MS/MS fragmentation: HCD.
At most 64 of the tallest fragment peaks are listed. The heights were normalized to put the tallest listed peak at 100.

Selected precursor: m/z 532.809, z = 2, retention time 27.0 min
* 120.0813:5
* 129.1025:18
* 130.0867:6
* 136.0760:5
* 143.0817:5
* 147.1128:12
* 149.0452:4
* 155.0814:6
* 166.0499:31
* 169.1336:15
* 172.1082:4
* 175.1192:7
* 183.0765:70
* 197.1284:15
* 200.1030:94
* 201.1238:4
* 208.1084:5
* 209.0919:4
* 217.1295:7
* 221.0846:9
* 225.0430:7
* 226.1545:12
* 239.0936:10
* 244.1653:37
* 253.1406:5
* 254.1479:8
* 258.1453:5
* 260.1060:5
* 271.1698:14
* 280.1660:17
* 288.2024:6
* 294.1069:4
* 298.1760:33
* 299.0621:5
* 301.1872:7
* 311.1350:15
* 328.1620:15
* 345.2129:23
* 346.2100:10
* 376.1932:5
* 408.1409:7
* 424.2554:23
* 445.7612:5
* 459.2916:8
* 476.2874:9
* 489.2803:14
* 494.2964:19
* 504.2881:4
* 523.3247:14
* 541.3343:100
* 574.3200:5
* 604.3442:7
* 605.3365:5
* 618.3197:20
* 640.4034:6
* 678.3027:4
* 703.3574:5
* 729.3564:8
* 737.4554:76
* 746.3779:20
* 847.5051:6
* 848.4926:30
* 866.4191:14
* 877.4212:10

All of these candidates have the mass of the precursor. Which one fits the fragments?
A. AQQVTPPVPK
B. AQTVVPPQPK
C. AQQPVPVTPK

Candidate C, AQQPVPVTPK. Matches among the b and y ions: 5 for A, 3 for B and 9 for C.

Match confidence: confident
Peak assignments:
y1 +K 147.1128
y2 +P 244.1653
y3 +T 345.2129
y5 +PV 541.3343
y5++ 271.1698
y6 +V 640.4034
y7 +P 737.4554
b2 +AQ 200.1030
b3 +Q 328.1620
y1-H2O 129.1025
y1-NH3 130.0867
y2-H2O 226.1545
y5-H2O 523.3247
y8-H2O 847.5051
y8-NH3 848.4926
y8-H2O++ 424.2554
b2-NH3 183.0765
b3-NH3 311.1350
a2 172.1082
int. PV-CO 169.1336
int. PV 197.1284
int. VT 201.1238
int. PVT-H2O 280.1660
int. PVT 298.1760
int. PVPVT 494.2964